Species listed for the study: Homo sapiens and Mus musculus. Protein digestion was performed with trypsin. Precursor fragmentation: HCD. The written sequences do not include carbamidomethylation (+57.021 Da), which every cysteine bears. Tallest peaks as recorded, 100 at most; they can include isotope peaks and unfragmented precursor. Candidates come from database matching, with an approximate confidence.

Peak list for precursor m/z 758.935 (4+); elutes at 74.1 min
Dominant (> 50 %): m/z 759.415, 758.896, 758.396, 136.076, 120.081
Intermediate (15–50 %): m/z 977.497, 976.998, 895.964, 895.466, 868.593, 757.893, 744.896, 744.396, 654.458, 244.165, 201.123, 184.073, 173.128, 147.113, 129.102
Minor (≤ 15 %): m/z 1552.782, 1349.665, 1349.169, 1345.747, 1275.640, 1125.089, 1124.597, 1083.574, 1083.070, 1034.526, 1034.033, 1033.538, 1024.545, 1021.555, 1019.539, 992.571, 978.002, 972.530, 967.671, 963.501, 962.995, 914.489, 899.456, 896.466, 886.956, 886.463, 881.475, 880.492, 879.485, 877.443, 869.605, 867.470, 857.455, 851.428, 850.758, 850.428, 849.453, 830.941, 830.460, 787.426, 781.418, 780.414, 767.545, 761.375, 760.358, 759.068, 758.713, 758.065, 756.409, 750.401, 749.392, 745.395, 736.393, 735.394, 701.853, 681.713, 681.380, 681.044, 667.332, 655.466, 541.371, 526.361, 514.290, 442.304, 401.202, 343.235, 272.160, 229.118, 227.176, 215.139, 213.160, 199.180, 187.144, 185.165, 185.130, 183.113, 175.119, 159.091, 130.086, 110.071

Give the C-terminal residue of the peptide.
K, that is, lysine.

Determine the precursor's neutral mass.
A neutral mass of 3031.711 Da follows from (m/z − 1.00728) × 4.

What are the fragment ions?
147.113 → y_1 +K
244.165 → y_2 +P
343.235 → y_3 +V
442.304 → y_4 +V
541.371 → y_5 +V
654.458 → y_6 +L
767.545 → y_7 +L
868.593 → y_8 +T
967.671 → y_9 +V
201.123 → b_2 +SL
272.160 → b_3 +A
401.202 → b_4 +E
514.290 → b_5 +I
1345.747 → b_12
787.426 → b_14++ +LD
830.941 → b_15++ +S
895.466 → b_16++ +E
976.998 → b_17++ +Y
1033.538 → b_18++ +L
1083.070 → b_19++ +V
129.102 → y_1-H2O
130.086 → y_1-NH3
183.113 → b_2-H2O
886.463 → b_16-H2O++
1024.545 → b_18-H2O++
1124.597 → b_20-H2O++
173.128 → a_2
185.130 → int LA
185.165 → int IV-CO
187.144 → int TL-CO
199.180 → int LL-CO
213.160 → int IV
215.139 → int TL
227.176 → int LL
229.118 → int LD
120.081 → F immonium
136.076 → Y immonium
655.466 → y_6 isotope
895.964 → b_16++ isotope
896.466 → b_16++ 2nd isotope
977.497 → b_17++ isotope
978.002 → b_17++ 2nd isotope
1034.033 → b_18++ isotope
1034.526 → b_18++ 2nd isotope
1083.574 → b_19++ isotope

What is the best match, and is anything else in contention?
SLAEIVKKDDFVLDSEYLVTLLVVVPK
P(correct): 99%
Runners-up: nothing close